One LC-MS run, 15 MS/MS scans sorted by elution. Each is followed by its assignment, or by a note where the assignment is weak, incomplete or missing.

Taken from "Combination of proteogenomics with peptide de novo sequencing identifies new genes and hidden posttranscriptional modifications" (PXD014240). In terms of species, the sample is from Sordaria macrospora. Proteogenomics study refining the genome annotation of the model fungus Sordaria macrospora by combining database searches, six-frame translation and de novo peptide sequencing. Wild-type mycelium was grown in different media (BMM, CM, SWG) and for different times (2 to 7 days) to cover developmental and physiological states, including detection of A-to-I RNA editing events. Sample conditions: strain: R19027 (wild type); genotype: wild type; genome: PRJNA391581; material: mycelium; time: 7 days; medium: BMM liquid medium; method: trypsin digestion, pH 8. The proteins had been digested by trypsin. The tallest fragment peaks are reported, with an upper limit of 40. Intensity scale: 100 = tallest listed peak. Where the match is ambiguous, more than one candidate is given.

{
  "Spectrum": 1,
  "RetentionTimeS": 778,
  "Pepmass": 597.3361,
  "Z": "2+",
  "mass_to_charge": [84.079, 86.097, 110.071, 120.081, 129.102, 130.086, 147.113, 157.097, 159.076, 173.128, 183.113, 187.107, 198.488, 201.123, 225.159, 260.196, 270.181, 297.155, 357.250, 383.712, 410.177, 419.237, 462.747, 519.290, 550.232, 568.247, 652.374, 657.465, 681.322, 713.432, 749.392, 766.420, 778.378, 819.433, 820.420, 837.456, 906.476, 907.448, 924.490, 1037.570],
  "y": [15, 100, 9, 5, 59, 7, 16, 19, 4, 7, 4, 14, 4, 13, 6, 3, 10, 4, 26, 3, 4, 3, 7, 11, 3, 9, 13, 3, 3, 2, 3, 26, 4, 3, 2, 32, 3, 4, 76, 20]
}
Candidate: GVISANGTHPLK, near certain, 99%
Ions assigned: 147.113 -> y1 +K; 260.196 -> y2 +L; 357.250 -> y3 +P; 652.374 -> y6 +GTH; 766.420 -> y7 +N; 383.712 -> y7^2+; 837.456 -> y8 +A; 419.237 -> y8^2+; 924.490 -> y9 +S; 462.747 -> y9^2+; 1037.570 -> y10 +I; 519.290 -> y10^2+; 157.097 -> b2 +GV; 270.181 -> b3 +I; 130.086 -> y1-NH3; 749.392 -> y7-NH3; 906.476 -> y9-H2O; 129.102 -> a2; 159.076 -> int. SA; 173.128 -> int. IS-CO; 183.113 -> int. IS-H2O; 201.123 -> int. IS; 410.177 -> int. NGTH; 84.079 -> imm(K-NH3); 86.097 -> imm(L/I); 110.071 -> imm(H)

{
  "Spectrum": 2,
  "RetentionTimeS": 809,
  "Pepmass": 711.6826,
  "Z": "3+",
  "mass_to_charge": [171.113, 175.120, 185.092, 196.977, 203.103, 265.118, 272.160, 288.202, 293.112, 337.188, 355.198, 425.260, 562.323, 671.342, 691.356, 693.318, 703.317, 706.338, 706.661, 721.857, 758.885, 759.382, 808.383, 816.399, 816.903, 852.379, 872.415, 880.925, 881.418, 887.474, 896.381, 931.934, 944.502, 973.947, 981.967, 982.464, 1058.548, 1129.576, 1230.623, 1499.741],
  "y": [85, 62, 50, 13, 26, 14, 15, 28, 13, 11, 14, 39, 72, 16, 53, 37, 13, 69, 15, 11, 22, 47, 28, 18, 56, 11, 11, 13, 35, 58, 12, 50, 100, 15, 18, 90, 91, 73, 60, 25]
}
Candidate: AVTTEN[+0.9840]GTQTANGPVEHHIR, near certain, 98%
Ions assigned: 175.120 -> y1 +R; 288.202 -> y2 +I; 425.260 -> y3 +H; 562.323 -> y4 +H; 691.356 -> y5 +E; 887.474 -> y7 +PV; 944.502 -> y8 +G; 1058.548 -> y9 +N; 1129.576 -> y10 +A; 1230.623 -> y11 +T; 758.885 -> y14^2+ +GTQ; 816.399 -> y15^2+ +N[+0.9840]; 880.925 -> y16^2+ +E; 981.967 -> y18^2+ +TT; 171.113 -> b2 +AV; 272.160 -> b3 +T; 671.342 -> y12-NH3^2+; 721.857 -> y13-NH3^2+; 1499.741 -> y14-NH3; 872.415 -> y16-NH3^2+; 355.198 -> b4-H2O; 185.092 -> int. TT-H2O; 203.103 -> int. TT

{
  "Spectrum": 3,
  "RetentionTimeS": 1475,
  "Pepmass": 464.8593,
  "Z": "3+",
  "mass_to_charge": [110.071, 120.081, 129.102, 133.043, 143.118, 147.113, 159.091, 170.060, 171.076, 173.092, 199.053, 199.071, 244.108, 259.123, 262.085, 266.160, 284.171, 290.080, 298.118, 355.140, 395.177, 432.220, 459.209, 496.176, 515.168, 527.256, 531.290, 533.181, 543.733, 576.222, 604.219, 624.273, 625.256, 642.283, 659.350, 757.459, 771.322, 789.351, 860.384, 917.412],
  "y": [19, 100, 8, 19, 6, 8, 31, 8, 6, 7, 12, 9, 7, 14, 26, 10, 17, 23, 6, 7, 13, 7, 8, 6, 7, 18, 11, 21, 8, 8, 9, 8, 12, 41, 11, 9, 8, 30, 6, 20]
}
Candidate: C[+57.0215]EWGAFDNEHK, near certain, 99%
Ions assigned: 147.113 -> y1 +K; 284.171 -> y2 +H; 527.256 -> y4 +NE; 642.283 -> y5 +D; 789.351 -> y6 +F; 395.177 -> y6^2+; 860.384 -> y7 +A; 917.412 -> y8 +G; 459.209 -> y8^2+; 290.080 -> b2 +C[+57.0215]E; 533.181 -> b4 +WG; 604.219 -> b5 +A; 129.102 -> y1-H2O; 266.160 -> y2-H2O; 624.273 -> y5-H2O; 625.256 -> y5-NH3; 543.733 -> y9-NH3^2+; 515.168 -> b4-H2O; 133.043 -> a1; 262.085 -> a2; 576.222 -> a5; 244.108 -> int. WG; 496.176 -> int. DNEH; 110.071 -> imm(H); 120.081 -> imm(F); 159.091 -> imm(W)

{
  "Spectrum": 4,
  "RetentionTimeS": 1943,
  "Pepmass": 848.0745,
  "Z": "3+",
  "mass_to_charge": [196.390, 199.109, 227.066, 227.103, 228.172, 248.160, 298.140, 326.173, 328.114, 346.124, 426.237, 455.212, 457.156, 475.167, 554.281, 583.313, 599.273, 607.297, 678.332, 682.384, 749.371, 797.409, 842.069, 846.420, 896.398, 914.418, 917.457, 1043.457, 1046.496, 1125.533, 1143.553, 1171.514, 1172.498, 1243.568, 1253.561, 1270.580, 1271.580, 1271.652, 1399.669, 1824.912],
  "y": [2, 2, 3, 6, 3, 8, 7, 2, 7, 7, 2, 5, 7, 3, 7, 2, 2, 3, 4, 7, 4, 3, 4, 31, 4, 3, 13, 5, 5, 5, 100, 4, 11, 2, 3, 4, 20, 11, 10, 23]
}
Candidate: [+43.0058]-SDTENKPVEEVKPEAPAATEETK, likely, 80%
Ions assigned: 248.160 -> y2 +TK; 607.297 -> y5 +TEE; 678.332 -> y6 +A; 749.371 -> y7 +A; 846.420 -> y8 +P; 917.457 -> y9 +A; 1046.496 -> y10 +E; 1143.553 -> y11 +P; 1271.652 -> y12 +K; 1824.912 -> y17; 914.418 -> b8; 1043.457 -> b9 +E; 1172.498 -> b10 +E; 1271.580 -> b11 +V; 1399.669 -> b12 +K; 1125.533 -> y11-H2O; 896.398 -> b8-H2O; 1253.561 -> b11-H2O; 842.069 -> precursor-H2O^3+; 199.109 -> int. PE-CO; 227.103 -> int. PE; 228.172 -> int. VK; 298.140 -> int. PEA; 326.173 -> int. PVE; 328.114 -> int. DTE-H2O; 346.124 -> int. DTE; 426.237 -> int. KPEA; 455.212 -> int. PVEE; 554.281 -> int. PVEEV

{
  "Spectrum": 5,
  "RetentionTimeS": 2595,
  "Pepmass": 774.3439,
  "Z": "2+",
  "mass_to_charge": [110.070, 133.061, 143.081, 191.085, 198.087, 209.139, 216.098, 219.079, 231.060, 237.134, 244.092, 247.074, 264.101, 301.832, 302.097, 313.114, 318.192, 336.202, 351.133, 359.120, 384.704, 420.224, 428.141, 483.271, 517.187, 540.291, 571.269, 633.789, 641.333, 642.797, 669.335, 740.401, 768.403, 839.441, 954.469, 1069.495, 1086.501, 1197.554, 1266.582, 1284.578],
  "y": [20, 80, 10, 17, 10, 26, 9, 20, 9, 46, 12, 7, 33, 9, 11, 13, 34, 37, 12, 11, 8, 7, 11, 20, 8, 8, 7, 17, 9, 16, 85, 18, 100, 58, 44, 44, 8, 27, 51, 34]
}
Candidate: HVVFGEVADDQSMN, near certain, 99%
Ions assigned: 133.061 -> y1 +N; 264.101 -> y2 +M; 351.133 -> y3 +S; 237.134 -> b2 +HV; 336.202 -> b3 +V; 483.271 -> b4 +F; 540.291 -> b5 +G; 669.335 -> b6 +E; 768.403 -> b7 +V; 384.704 -> b7^2+; 839.441 -> b8 +A; 420.224 -> b8^2+; 954.469 -> b9 +D; 1069.495 -> b10 +D; 1197.554 -> b11 +Q; 1284.578 -> b12 +S; 642.797 -> b12^2+; 247.074 -> y2-NH3; 318.192 -> b3-H2O; 1266.582 -> b12-H2O; 633.789 -> b12-H2O^2+; 209.139 -> a2; 191.085 -> int. SM-CO; 198.087 -> int. QS-H2O; 216.098 -> int. QS; 219.079 -> int. SM; 231.060 -> int. DD; 244.092 -> int. DQ; 302.097 -> int. ADD; 359.120 -> int. DDQ; 110.070 -> imm(H)

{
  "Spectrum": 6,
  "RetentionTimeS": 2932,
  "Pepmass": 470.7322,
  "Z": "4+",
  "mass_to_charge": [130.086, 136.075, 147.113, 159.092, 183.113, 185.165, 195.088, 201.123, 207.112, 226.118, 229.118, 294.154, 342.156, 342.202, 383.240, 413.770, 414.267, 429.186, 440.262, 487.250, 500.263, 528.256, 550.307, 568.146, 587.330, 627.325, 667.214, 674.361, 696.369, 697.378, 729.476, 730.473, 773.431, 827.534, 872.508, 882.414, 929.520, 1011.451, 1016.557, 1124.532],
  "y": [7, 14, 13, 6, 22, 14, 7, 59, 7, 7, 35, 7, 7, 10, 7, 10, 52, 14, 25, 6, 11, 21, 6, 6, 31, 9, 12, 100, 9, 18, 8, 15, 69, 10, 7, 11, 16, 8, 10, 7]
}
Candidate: LDIVC[+119.0041]SNSGVVSFGHVK, very likely, 85%
Ions assigned: 147.113 -> y1 +K; 383.240 -> y3 +HV; 440.262 -> y4 +G; 587.330 -> y5 +F; 674.361 -> y6 +S; 773.431 -> y7 +V; 929.520 -> y9 +GV; 1016.557 -> y10 +S; 229.118 -> b2 +LD; 342.202 -> b3 +I; 130.086 -> y1-NH3; 500.263 -> y10-NH3^2+; 201.123 -> a2; 195.088 -> int. GH; 294.154 -> int. GHV; 342.156 -> int. FGH; 429.186 -> int. SFGH

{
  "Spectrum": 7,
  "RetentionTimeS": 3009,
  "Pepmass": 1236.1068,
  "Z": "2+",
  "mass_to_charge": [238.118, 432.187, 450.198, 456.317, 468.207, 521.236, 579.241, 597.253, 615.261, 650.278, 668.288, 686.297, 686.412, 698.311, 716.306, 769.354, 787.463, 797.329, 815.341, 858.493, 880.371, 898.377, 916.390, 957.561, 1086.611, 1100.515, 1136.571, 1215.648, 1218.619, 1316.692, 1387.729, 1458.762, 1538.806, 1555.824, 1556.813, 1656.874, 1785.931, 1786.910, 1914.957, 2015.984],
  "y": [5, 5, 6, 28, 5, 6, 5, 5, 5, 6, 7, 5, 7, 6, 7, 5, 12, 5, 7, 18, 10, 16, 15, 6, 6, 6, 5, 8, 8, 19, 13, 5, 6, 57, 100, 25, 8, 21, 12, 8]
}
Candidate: AEGPTTEETPAATEEVATTEPIVK, near certain, 99%
Ions assigned: 456.317 -> y4; 686.412 -> y6 +TE; 787.463 -> y7 +T; 858.493 -> y8 +A; 957.561 -> y9 +V; 1086.611 -> y10 +E; 1215.648 -> y11 +E; 1316.692 -> y12 +T; 1387.729 -> y13 +A; 1458.762 -> y14 +A; 1555.824 -> y15 +P; 1656.874 -> y16 +T; 1785.931 -> y17 +E; 1914.957 -> y18 +E; 2015.984 -> y19 +T; 686.297 -> b7; 815.341 -> b8 +E; 916.390 -> b9 +T; 1538.806 -> y15-NH3; 668.288 -> b7-H2O; 797.329 -> b8-H2O; 898.377 -> b9-H2O

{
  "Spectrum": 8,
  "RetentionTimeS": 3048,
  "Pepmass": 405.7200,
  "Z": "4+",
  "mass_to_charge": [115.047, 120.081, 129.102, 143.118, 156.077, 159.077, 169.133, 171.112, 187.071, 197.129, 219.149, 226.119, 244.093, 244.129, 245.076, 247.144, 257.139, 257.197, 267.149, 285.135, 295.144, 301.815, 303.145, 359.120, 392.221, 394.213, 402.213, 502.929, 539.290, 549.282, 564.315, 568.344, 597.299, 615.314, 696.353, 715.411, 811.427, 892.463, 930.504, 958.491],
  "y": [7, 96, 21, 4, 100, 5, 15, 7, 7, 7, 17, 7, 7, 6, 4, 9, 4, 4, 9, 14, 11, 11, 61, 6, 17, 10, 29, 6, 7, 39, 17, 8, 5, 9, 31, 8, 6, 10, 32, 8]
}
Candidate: LGGEDKKPVFFVFH, near certain, 99%
Ions assigned: 156.077 -> y1 +H; 303.145 -> y2 +F; 402.213 -> y3 +V; 549.282 -> y4 +F; 696.353 -> y5 +F; 892.463 -> y7 +PV; 502.929 -> y13^3+; 171.112 -> b2 +LG; 285.135 -> y2-H2O; 143.118 -> a2; 159.077 -> int. GE-CO; 169.133 -> int. PV-CO; 187.071 -> int. GE; 197.129 -> int. PV; 219.149 -> int. VF-CO; 244.093 -> int. GGE; 244.129 -> int. DK; 245.076 -> int. ED; 247.144 -> int. VF; 257.197 -> int. KK; 267.149 -> int. FF-CO; 295.144 -> int. FF; 359.120 -> int. GGED; 394.213 -> int. VFF; 120.081 -> imm(F)

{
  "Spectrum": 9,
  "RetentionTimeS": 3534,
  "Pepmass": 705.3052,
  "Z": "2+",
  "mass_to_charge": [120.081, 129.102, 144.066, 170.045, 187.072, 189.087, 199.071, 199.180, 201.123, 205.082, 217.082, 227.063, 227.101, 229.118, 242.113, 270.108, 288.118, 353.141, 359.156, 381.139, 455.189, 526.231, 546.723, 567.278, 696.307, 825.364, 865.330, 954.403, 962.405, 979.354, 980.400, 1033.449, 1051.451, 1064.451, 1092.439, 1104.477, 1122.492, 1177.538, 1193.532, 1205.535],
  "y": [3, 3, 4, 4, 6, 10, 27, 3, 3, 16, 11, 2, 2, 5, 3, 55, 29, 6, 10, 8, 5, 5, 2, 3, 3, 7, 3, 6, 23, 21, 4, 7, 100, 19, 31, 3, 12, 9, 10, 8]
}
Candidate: DTAAPEEENLIDA + a sodium ion in place of a proton (+21.982 Da) (site open), very likely, 90%
Ions assigned: 205.082 -> y2 +DA; 696.307 -> y6; 825.364 -> y7 +E; 954.403 -> y8 +E; 1051.451 -> y9 +P; 1122.492 -> y10 +A; 1193.532 -> y11 +A; 217.082 -> b2 +DT; 288.118 -> b3 +A; 359.156 -> b4 +A; 865.330 -> b8; 979.354 -> b9 +N; 1092.439 -> b10 +L; 1205.535 -> b11 +I; 187.072 -> y2-H2O; 1033.449 -> y9-H2O; 1104.477 -> y10-H2O; 199.071 -> b2-H2O; 270.108 -> b3-H2O; 189.087 -> a2; 1064.451 -> a10; 1177.538 -> a11; 201.123 -> int. ID-CO; 227.101 -> int. PE; 229.118 -> int. ID

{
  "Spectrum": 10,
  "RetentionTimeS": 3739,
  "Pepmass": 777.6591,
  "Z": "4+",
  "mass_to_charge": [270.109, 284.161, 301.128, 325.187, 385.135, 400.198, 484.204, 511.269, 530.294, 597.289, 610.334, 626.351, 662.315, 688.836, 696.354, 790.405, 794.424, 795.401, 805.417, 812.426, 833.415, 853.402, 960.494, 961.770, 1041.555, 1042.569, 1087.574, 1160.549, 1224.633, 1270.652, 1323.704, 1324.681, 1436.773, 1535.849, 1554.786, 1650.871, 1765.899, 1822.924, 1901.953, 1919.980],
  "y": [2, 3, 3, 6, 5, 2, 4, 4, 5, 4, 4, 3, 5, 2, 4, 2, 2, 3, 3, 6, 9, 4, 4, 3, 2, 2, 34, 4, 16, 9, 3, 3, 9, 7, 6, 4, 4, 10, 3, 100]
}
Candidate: KIVADSQELGITAFTFDPNASAADKAAQAR via the M+1 peak, long shot, 35%
Ions assigned: 1270.652 -> y13; 1041.555 -> b10; 812.426 -> y8-H2O

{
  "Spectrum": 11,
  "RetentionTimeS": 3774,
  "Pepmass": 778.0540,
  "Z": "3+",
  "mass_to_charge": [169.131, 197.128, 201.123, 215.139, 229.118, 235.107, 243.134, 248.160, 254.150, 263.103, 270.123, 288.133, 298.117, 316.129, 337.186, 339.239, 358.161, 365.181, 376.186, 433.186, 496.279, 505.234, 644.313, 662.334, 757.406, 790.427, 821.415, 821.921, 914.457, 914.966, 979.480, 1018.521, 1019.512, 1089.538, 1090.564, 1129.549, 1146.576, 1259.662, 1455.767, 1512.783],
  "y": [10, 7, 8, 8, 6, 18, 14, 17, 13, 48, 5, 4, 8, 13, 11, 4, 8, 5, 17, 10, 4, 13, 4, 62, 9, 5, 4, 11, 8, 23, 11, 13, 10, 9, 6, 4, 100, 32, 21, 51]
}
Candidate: FDIEWEGPVLGANNKPTSETK, near certain, 99%
Ions assigned: 248.160 -> y2 +TK; 662.334 -> y6; 790.427 -> y7 +K; 1018.521 -> y9 +NN; 1089.538 -> y10 +A; 1146.576 -> y11 +G; 1259.662 -> y12 +L; 1455.767 -> y14 +PV; 1512.783 -> y15 +G; 821.415 -> y16^2+ +E; 914.457 -> y17^2+ +W; 263.103 -> b2 +FD; 376.186 -> b3 +I; 505.234 -> b4 +E; 644.313 -> y6-H2O; 1129.549 -> y11-NH3; 235.107 -> a2; 169.131 -> int. PV-CO; 197.128 -> int. PV; 201.123 -> int. DI-CO; 215.139 -> int. IE-CO; 229.118 -> int. DI; 243.134 -> int. IE; 254.150 -> int. GPV; 288.133 -> int. EW-CO; 298.117 -> int. EW-H2O; 316.129 -> int. EW; 358.161 -> int. DIE

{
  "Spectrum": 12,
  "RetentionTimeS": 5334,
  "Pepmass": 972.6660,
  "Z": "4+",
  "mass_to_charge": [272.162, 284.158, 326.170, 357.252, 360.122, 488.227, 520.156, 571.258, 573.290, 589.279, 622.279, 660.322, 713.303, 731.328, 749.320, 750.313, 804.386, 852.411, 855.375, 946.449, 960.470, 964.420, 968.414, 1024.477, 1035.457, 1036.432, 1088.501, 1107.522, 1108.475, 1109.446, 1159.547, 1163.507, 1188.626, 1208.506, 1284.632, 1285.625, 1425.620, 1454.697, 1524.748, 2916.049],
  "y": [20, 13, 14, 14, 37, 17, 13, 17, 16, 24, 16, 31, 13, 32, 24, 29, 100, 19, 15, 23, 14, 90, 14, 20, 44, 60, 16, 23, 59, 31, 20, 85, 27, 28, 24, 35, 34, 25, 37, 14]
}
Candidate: LSTADTC[+57.0215]PM[+15.9949]DLSSQNWEFYTVN[+0.9840]FGAAC[+57.0215]GEC[+57.0215]TIPK, likely, 65%; alternatively LSTADTC[+57.0215]PMDLSSQNW[+15.9949]EFYTVN[+0.9840]FGAAC[+57.0215]GEC[+57.0215]TIPK, long shot, 15%
The fragments leave the site open.
Ions assigned for the leading candidate: 357.252 -> y3 +IPK; 804.386 -> y7; 964.420 -> y8 +C[+57.0215]; 1035.457 -> y9 +A; 1163.507 -> y11 +GA; 1425.620 -> y13 +N[+0.9840]F; 713.303 -> y13^2+; 488.227 -> b5; 589.279 -> b6 +T; 749.320 -> b7 +C[+57.0215]; 1088.501 -> y10-H2O; 284.158 -> b3-H2O; 968.414 -> precursor-NH3^4+; 360.122 -> int. PM[+15.9949]D

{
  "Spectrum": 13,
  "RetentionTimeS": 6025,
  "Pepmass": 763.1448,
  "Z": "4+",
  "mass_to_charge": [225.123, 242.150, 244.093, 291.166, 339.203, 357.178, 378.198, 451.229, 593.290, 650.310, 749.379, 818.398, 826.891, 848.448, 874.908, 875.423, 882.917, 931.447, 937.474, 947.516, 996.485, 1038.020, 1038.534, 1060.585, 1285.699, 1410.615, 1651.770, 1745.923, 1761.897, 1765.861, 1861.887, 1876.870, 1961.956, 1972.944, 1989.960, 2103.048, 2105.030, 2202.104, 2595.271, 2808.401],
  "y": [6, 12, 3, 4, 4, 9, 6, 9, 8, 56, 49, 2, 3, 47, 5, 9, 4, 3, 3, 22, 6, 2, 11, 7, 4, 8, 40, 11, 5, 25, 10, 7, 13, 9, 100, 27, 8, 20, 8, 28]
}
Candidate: LQDVFTTVGVNNPIDLPQIVVVGSQSSGK and a calcium ion in place of two protons (+37.947 Da), position not fixed by the fragments, very likely, 90%
Ions assigned: 291.166 -> y3 +SGK; 378.198 -> y4 +S; 593.290 -> y6 +SQ; 650.310 -> y7 +G; 749.379 -> y8 +V; 848.448 -> y9 +V; 947.516 -> y10 +V; 1285.699 -> y13 +PQI; 1761.897 -> y17; 2808.401 -> y27; 242.150 -> b2 +LQ; 357.178 -> b3 +D; 1651.770 -> b15; 1861.887 -> b17 +LP; 1989.960 -> b18 +Q; 2103.048 -> b19 +I; 2202.104 -> b20 +V; 225.123 -> b2-NH3; 1972.944 -> b18-NH3; 1961.956 -> a18; 244.093 -> int. QD; 339.203 -> int. LPQ

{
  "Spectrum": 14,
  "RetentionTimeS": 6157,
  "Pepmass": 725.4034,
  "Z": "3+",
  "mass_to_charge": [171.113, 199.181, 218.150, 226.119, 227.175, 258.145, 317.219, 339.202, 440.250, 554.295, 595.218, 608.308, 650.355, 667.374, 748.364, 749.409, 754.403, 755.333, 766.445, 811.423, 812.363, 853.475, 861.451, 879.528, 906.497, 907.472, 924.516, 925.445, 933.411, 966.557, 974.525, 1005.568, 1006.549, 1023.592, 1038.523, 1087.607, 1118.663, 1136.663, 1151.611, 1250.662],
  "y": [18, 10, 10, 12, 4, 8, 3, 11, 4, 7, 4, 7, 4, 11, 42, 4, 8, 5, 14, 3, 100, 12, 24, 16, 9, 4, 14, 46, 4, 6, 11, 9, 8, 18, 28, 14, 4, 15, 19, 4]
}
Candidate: GLSPQITNLVIILGM[+15.9949]M[+31.9898]QVAK, very likely, 90%
Ions assigned: 218.150 -> y2 +AK; 317.219 -> y3 +V; 608.308 -> y5 +M[+31.9898]Q; 755.333 -> y6 +M[+15.9949]; 812.363 -> y7 +G; 925.445 -> y8 +L; 1038.523 -> y9 +I; 1151.611 -> y10 +I; 1250.662 -> y11 +V; 171.113 -> b2 +GL; 258.145 -> b3 +S; 811.423 -> b8; 924.516 -> b9 +L; 1023.592 -> b10 +V; 1136.663 -> b11 +I; 748.364 -> y7-CH4SO; 861.451 -> y8-CH4SO; 906.497 -> b9-H2O; 907.472 -> b9-NH3; 1005.568 -> b10-H2O; 1006.549 -> b10-NH3; 1118.663 -> b11-H2O; 199.181 -> int. II-CO; 226.119 -> int. PQ; 227.175 -> int. II; 339.202 -> int. PQI; 440.250 -> int. PQIT; 554.295 -> int. PQITN; 667.374 -> int. PQITNL

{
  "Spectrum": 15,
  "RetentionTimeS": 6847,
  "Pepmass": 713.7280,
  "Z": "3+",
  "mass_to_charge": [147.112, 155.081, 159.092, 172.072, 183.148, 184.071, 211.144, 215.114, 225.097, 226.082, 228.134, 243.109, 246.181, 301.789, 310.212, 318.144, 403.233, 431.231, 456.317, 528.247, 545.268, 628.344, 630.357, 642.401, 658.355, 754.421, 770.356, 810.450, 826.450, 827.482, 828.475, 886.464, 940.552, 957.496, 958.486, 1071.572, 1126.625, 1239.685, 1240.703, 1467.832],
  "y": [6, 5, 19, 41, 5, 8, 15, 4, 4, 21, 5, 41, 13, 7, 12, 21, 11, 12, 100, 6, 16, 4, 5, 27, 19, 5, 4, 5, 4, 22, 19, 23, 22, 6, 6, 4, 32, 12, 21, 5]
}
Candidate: NGAPGYINLLDALNAWPLVK, near certain, 99%
Ions assigned: 147.112 -> y1 +K; 246.181 -> y2 +V; 456.317 -> y4 +PL; 642.401 -> y5 +W; 827.482 -> y7 +NA; 940.552 -> y8 +L; 1126.625 -> y10 +DA; 1239.685 -> y11 +L; 172.072 -> b2 +NG; 243.109 -> b3 +A; 810.450 -> y7-NH3; 225.097 -> b3-H2O; 226.082 -> b3-NH3; 770.356 -> b8-NH3; 215.114 -> a3; 155.081 -> int. PG; 183.148 -> int. PL-CO; 211.144 -> int. PL; 228.134 -> int. IN; 310.212 -> int. PLV; 318.144 -> int. PGY; 431.231 -> int. PGYI; 545.268 -> int. PGYIN; 658.355 -> int. PGYINL; 159.092 -> imm(W)